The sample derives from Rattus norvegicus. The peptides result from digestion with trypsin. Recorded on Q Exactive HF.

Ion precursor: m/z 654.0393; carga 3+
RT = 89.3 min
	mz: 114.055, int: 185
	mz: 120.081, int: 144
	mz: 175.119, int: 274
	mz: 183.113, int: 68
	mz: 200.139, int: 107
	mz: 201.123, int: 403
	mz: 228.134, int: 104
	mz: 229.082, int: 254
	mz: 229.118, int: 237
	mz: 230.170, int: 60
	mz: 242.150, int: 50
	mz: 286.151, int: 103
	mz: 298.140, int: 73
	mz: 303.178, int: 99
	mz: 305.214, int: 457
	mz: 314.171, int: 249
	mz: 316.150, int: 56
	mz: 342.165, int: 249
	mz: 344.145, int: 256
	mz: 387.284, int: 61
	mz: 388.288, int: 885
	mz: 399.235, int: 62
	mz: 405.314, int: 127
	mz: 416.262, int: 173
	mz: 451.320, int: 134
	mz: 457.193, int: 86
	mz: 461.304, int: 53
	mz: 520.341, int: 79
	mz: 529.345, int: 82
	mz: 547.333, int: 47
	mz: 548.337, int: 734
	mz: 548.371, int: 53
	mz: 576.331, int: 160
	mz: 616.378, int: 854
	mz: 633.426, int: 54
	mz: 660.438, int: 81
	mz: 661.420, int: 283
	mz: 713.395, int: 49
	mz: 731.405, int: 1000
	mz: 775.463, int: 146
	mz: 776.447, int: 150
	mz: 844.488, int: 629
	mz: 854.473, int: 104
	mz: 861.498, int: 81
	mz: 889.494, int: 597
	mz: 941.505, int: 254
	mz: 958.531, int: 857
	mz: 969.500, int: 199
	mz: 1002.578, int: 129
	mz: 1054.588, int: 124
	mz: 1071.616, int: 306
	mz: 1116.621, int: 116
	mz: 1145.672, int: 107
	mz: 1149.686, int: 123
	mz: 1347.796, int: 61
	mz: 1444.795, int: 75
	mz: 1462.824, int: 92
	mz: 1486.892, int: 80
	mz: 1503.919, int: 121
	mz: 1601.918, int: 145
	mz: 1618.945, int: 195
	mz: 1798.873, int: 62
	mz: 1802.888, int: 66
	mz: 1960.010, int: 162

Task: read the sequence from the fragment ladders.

Precursor m/z = 654.0393, charge = 3+, neutral mass = 1959.096 Da.

y ladder, starting at 19.018 for water plus a proton, read from the C-terminus:
y1 175.119: +156.101 = R
y2 303.178: +128.059 = Q
y3 416.262: +113.084 = L/I
y4 529.345: +113.083 = L/I
y5 616.378: +87.033 = S
y6 731.405: +115.027 = D
y7 844.488: +113.083 = L/I
y8 958.531: +114.043 = N
y9 1071.616: +113.085 = L/I
y10 1503.919: +432.303 = K(+304.21)
y11 1618.945: +115.026 = D
Mass difference, last y ion to MH+: 341.16 = a gap (residues unknown)

b ions read from the N-terminal end; the starting point is a proton (1.007):
b1 114.055: +113.048 = A with the terminal +42.01
b2 229.082: +115.027 = D
b3 342.165: +113.083 = L/I
b4 457.193: +115.028 = D
b5 889.494: +432.301 = K(+304.21)
b6 1002.578: +113.084 = L/I
b7 1116.621: +114.043 = N

We match the spectrum to [+42.0106]-ADIDK[+304.2071]LNIDSIIQR, calculated mass 1959.096 Da. The ladders do not distinguish L from I.

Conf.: very strong, 99%
Ions assigned: 175.12 y_1, 303.18 y_2, 416.26 y_3, 529.35 y_4, 616.38 y_5, 731.41 y_6, 844.49 y_7, 958.53 y_8, 1071.62 y_9, 1503.92 y_10, 1618.95 y_11, 114.06 b_1, 229.08 b_2, 342.17 b_3, 457.19 b_4, 889.49 b_5, 1002.58 b_6, 1116.62 b_7, 286.15 y_2-NH3, 399.24 y_3-NH3, 713.40 y_6-H2O, 941.51 y_8-NH3, 1054.59 y_9-NH3, 1486.89 y_10-NH3, 1601.92 y_11-NH3, 314.17 a_3, 861.50 a_5, 183.11 internal-SI-H2O, 200.14 internal-LN-CO, 201.12 internal-SI, 228.13 internal-LN, 229.12 internal-DI, 242.15 internal-IQ, 298.14 internal-IDS-H2O, 316.15 internal-IDS, 344.15 internal-DID, 520.34 internal-DK[+304.2071]-CO, 548.34 internal-DK[+304.2071], 660.44 internal-K[+304.2071]LN, 661.42 internal-IDK[+304.2071], 775.46 internal-DK[+304.2071]LN, 776.45 internal-DIDK[+304.2071], 305.21 whole tag